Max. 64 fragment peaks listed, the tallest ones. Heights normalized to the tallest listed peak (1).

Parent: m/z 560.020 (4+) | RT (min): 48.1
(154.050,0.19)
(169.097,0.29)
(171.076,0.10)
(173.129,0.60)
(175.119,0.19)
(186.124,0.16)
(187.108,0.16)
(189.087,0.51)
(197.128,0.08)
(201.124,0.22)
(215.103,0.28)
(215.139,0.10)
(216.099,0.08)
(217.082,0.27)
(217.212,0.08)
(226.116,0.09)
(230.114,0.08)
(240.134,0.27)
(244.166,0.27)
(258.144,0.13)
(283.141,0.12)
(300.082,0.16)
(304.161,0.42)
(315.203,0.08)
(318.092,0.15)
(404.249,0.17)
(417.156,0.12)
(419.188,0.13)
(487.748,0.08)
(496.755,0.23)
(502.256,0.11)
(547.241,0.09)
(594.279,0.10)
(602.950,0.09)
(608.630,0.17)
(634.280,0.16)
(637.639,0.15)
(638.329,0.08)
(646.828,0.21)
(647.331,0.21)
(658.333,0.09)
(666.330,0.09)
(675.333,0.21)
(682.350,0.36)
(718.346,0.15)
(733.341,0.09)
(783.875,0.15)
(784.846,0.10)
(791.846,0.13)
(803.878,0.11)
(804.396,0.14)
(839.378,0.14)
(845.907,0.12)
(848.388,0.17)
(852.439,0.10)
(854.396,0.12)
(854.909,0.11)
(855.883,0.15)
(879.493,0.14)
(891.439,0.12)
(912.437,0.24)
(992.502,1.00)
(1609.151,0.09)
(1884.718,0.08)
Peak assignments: a2 = 187.108; b2 = 215.103; y2-H2O = 258.144; DSD-H2O internal = 300.082; DSD internal = 318.092; y3 = 404.249; b4 = 417.156; y8-H2O++ = 487.748; y8++ = 496.755; y4-NH3 = 502.256; y11++ = 646.828; y11++ M+1 = 647.331; y12++ = 682.350; y14++ = 803.878; y15-NH3++ = 845.907; y15++ = 854.396; y8 = 992.502
Possible identities:
1) VDSDITNEADGKPQTFDKEK (prob. 0.90)
Modifications: none; Formula: C94H149N25O38; Calculated monoisotopic mass: 2236.0495 Da; Bonds covered: 8 of 19; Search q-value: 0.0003; Source protein: Interferon-inducible GTPase 1 (Iigp1, Q9QZ85); Measured neutral mass: 2236.051 Da; Residues the ladder does not order: V1-D2, S3-D4, N7-E8, D10-K12, P13-D17, K18-K20

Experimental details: Sample: Mus musculus. Proteolysis: trypsin. These are HCD spectra acquired on Orbitrap Exploris 480.